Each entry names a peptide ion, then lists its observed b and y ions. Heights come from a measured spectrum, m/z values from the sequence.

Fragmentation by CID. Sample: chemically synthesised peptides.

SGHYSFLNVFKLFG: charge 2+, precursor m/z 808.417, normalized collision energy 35
282.1197 2 b3
336.1918 3 y3
445.1830 3 b4
464.2867 5 y4
532.2150 4 b5
611.3552 10 y5
640.8248 10 b11^2
667.8608 2 y11^2
679.2834 6 b6
697.3668 80 b12^2
710.4236 17 y6
736.3903 19 y12^2
770.9010 100 b13^2
792.3675 8 b7
824.4665 3 y7
906.4105 5 b8
937.5505 3 y8
1005.4789 16 b9
1084.6190 2 y9
1152.5472 15 b10
1171.6510 6 y10
1280.6422 7 b11
1334.7144 4 y11
1393.7263 2 b12

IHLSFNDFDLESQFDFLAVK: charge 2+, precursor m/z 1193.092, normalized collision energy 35
364.2343 20 b3
430.3024 9 y4
451.2664 6 b4
577.3708 44 y5
592.3033 1 y10^2
598.3348 14 b5
648.8453 1 y11^2
692.3978 17 y6
706.3588 2 y12^2
712.3777 16 b6
827.4046 40 b7
839.4662 32 y7
847.3965 2 b14^2
894.4280 2 y15^2
904.9099 5 b15^2
967.5247 17 y8
974.4730 34 b8
978.4442 9 b16^2
1011.4782 2 y17^2
1034.9862 5 b17^2
1054.5568 100 y9
1068.0203 27 y18^2
1070.5048 25 b18^2
1089.5000 68 b9
1120.0389 12 b19^2
1136.5497 56 y19^2
1183.5994 35 y10
1202.5841 16 b10
1296.6835 81 y11
1331.6266 76 b11
1411.7103 47 y12
1418.6587 15 b12
1546.7173 18 b13
1558.7788 70 y13
1673.8058 30 y14
1693.7856 14 b14
1787.8486 35 y15
1808.8126 35 b15
1934.9171 17 y16
1955.8810 6 b16

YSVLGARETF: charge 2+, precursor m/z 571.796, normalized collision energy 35
166.0863 3 y1
251.1026 8 b2
267.1339 4 y2
340.6718 4 y6^2
350.1711 16 b3
396.1765 2 y3
397.2138 1 y7^2
438.7323 2 b8^2
446.7480 8 y8^2
463.2551 20 b4
489.2562 22 b9^2
490.2640 10 y9^2
520.2766 2 b5
552.2776 13 y4
591.3137 2 b6
623.3148 15 y5
680.3362 100 y6
747.4148 6 b7
793.4203 43 y7
876.4574 8 b8
892.4887 16 y8
977.5051 12 b9
979.5208 3 y9

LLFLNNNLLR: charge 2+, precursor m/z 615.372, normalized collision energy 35
175.1190 2 y1
227.1754 13 b2
288.2030 12 y2
372.2116 1 y6^2
374.2438 22 b3
401.2871 5 y3
428.7536 2 y7^2
487.3279 9 b4
502.2878 100 y8^2
515.3300 9 y4
558.8298 10 y9^2
601.3708 5 b5
629.3729 16 y5
715.4138 3 b6
743.4158 54 y6
829.4567 2 b7
856.4999 31 y7
942.5407 4 b8
1003.5684 47 y8
1055.6248 6 b9